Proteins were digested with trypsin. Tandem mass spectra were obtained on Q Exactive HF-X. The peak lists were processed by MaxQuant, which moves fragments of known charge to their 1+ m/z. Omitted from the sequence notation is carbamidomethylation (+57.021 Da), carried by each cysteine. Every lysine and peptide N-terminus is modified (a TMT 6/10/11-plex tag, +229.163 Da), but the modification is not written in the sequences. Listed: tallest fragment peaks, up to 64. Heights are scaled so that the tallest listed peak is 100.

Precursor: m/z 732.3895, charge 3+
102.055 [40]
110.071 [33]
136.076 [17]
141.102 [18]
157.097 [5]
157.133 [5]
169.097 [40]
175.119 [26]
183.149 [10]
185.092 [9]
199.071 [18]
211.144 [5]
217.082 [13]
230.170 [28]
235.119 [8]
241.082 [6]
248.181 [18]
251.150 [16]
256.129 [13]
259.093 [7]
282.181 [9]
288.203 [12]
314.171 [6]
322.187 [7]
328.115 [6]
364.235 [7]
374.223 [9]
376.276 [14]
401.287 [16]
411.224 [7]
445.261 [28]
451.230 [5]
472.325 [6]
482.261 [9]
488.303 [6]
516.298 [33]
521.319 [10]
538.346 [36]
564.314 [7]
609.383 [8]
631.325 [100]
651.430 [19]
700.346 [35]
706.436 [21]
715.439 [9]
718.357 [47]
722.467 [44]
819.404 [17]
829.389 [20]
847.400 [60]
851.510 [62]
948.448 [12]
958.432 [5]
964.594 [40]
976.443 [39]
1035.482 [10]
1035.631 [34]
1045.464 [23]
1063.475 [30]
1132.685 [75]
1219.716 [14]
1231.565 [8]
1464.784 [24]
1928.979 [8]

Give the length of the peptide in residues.
Residue count: 19.

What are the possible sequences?
GSAADSEESPAIEAIHLLR
Conf.: 0.99

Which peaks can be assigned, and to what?
imm(E): 102.055
imm(H): 110.071
int PA-CO: 141.102
int SP-CO: 157.097
int PA: 169.097
y(1): 175.119
int SP: 185.092
int SE-H2O: 199.071
int SE: 217.082
tag ion: 230.170
int EE-H2O: 241.082
int IH: 251.150
int SPA: 256.129
int EE: 259.093
int PAI: 282.181
y(2): 288.203
int AIE: 314.171
int AIH: 322.187
int IHL: 364.235
b(2): 374.223
y(3): 401.287
int PAIE: 411.224
b(3): 445.261
int EAIH: 451.230
int PAIEA: 482.261
a(4): 488.303
b(4): 516.298
y(4)-NH3: 521.319
y(4): 538.346
b(5): 631.325
y(5): 651.430
b(6)-H2O: 700.346
b(6): 718.357
y(6): 722.467
a(7): 819.404
b(7)-H2O: 829.389
b(7): 847.400
y(7): 851.510
a(8): 948.448
b(8)-H2O: 958.432
y(8): 964.594
b(8): 976.443
a(9): 1035.482
y(9): 1035.631
b(9)-H2O: 1045.464
b(9): 1063.475
y(10): 1132.685
y(11): 1219.716
b(11): 1231.565